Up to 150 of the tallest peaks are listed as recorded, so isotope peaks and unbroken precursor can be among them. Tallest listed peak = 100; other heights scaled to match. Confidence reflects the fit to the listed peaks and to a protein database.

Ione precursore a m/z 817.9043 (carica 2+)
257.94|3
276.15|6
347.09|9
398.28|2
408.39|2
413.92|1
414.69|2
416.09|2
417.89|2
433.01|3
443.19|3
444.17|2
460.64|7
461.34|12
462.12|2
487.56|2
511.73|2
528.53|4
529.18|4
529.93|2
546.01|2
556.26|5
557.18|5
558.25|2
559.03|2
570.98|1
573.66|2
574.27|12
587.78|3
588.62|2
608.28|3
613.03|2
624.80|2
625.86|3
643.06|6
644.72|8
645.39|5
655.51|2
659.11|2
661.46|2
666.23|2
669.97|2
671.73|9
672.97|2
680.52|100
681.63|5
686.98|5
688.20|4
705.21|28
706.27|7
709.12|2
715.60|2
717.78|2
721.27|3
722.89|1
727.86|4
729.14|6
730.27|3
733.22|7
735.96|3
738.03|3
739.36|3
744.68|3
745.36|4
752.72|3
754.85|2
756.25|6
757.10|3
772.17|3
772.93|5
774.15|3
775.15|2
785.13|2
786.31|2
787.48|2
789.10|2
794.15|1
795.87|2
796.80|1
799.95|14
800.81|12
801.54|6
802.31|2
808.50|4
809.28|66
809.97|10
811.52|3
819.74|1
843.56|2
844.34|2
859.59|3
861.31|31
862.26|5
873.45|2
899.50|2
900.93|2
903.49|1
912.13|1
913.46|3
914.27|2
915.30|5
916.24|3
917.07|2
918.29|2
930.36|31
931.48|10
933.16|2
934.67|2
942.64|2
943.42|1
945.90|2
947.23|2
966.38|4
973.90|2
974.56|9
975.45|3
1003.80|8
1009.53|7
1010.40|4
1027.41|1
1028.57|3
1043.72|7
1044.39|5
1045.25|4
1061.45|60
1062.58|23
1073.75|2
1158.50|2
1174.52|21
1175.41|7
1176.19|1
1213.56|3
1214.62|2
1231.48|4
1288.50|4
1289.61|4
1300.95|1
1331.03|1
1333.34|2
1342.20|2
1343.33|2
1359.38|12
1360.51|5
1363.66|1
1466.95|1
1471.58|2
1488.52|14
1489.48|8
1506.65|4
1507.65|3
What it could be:
1. C[Carbamidomethyl]DANISIRPFGQEK, probability 0.99
Modified residues: carbamidomethylation on C1; Molecular formula: C69H111N21O23S; Precursor mass error: +3.5 ppm; Backbone bonds with an ion: 8 of 13; Protein match: Aspartyl/glutamyl-tRNA(Asn/Gln) amidotransferase subunit B (gatB, A0A2T5IMB8); Location: 192-205; Order not shown by the fragments: C1-A3, N4-I5, F10-G11, Q12-E13
Explained peaks:
  608.28 y5
  705.21 y6
  861.31 y7
  974.56 y8
  1061.45 y9
  644.72 y11 2+
  347.09 b3
  574.27 b5
  930.36 b8
  1231.48 b11
  1488.52 b13
  844.34 y7-NH3
  556.26 b5-H2O
  557.18 b5-NH3
  643.06 b6-H2O
  756.25 b7-H2O
  1009.53 b9-H2O
  1213.56 b11-H2O
  1471.58 b13-NH3
  433.01 a4
  461.34 y4 or b4
  680.52 y12 2+ or b12 2+
  1174.52 y10 or b10
  1359.38 b12 or y12
  809.28 precursor-H2O 2+
  558.25 b5-NH3 isotope
  706.27 y6 isotope
  862.26 y7 isotope
  931.48 b8 isotope
  975.45 y8 isotope
  1062.58 y9 isotope
  1214.62 b11-H2O isotope
  1489.48 b13 isotope

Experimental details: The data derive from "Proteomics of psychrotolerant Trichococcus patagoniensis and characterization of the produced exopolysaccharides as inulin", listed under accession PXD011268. Species sampled: Trichococcus patagoniensis. Sample conditions: strain: DSM 18806T; material: cells; treatment: growth at 30 °C; extract: French press lysate, in-gel tryptic digest; fraction: gel slice b. Protein digestion was performed with trypsin. The instrument in this experiment was LTQ Orbitrap; ions were fragmented by CID. MS2 resolution: low (0.5 m/z tolerance).